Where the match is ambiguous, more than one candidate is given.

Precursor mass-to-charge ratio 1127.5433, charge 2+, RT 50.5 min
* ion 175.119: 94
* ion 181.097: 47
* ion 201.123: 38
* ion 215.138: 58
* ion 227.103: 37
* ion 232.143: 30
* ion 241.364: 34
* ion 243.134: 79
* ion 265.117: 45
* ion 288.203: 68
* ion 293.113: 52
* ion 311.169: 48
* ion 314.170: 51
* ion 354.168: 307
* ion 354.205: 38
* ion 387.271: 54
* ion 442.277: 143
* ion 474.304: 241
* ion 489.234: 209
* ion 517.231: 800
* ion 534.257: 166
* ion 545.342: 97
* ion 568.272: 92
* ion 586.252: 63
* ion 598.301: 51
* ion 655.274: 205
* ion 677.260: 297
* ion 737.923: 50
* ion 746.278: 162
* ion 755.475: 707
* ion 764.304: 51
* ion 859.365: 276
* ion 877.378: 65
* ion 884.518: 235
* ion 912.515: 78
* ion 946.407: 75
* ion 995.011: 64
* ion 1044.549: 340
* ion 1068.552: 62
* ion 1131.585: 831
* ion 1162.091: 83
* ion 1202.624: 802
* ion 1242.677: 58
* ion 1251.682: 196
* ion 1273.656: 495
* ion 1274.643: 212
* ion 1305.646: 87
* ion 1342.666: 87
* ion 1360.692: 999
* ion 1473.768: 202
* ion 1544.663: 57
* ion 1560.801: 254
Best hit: QLEYC[Carbamidomethyl]SLSAASC[Carbamidomethyl]EPLASVLR
Conf.: 0.99
Formula: C95H156N26O33S2 | Theoretical neutral mass: 2253.0770 Da | Mass error: -2.2 ppm | Matched intensity: 75% | Cleavages seen: 15 of 19 | Order not shown by the fragments: Q1-Y4, P14-L15
Assignments: y1 = 175.119 | int(SL) = 201.123 | int(LE-CO) = 215.138 | int(EP) = 227.103 | int(LE) = 243.134 | int(EY-CO) = 265.117 | y2 = 288.203 | int(EY) = 293.113 | b3-NH3 = 354.168 | y3 = 387.271 | y4 = 474.304 | b4-NH3 = 517.231 | b4 = 534.257 | y5 = 545.342 | b5-NH3 = 677.260 | y7 = 755.475 | b6-NH3 = 764.304 | b7-NH3 = 877.378 | y8 = 884.518 | y9 = 1044.549 | y10 = 1131.585 | y11 = 1202.624 | y12 = 1273.656 | y13-H2O = 1342.666 | y13 = 1360.692 | y14 = 1473.768 | y15 = 1560.801

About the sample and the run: Taxonomy: Homo sapiens. Sample conditions: run type: fraction series; strain: MHCC97H; material: cells; health: hepatocellular carcinoma; method: Q Exactive, data-dependent LC-MS/MS; fraction: fraction 11. Which fragmentation method? HCD.